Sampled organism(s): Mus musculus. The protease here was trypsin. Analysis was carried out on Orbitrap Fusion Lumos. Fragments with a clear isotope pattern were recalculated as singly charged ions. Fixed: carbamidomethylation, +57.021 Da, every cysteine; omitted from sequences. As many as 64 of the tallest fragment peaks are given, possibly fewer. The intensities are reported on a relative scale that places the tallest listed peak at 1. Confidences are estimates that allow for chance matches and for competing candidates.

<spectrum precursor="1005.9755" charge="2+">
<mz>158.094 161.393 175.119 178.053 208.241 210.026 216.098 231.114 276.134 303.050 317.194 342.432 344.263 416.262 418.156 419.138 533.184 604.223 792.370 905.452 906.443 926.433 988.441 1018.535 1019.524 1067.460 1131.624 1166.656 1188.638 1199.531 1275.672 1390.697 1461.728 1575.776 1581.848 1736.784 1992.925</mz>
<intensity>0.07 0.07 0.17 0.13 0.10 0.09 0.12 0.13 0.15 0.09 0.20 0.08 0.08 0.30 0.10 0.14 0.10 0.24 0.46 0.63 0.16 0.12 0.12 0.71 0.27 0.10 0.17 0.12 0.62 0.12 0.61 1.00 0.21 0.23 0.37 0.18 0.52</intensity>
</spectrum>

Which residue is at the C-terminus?
Arginine, written R.

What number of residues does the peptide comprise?
Peptide length = 18 residues.

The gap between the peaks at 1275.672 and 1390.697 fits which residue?
The peaks are 115.025 apart, matching aspartate (D) with residue mass 115.027.

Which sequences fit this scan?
{"QFCNADSGILLCTDVAAR": "99%"}

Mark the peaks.
175.119 = y1 | 317.194 = y3 | 416.262 = y4 | 792.370 = y7 | 905.452 = y8 | 1018.535 = y9 | 1131.624 = y10 | 1188.638 = y11 | 1275.672 = y12 | 1390.697 = y13 | 1461.728 = y14 | 1575.776 = y15 | 276.134 = b2 | 158.094 = y1-NH3 | 418.156 = b3-H2O | 419.138 = b3-NH3 | 533.184 = b4-NH3 | 604.223 = b5-NH3

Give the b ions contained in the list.
b2.

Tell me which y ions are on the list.
y1, y3, y4, y7, y8, y9, y10, y11, y12, y13, y14 and y15.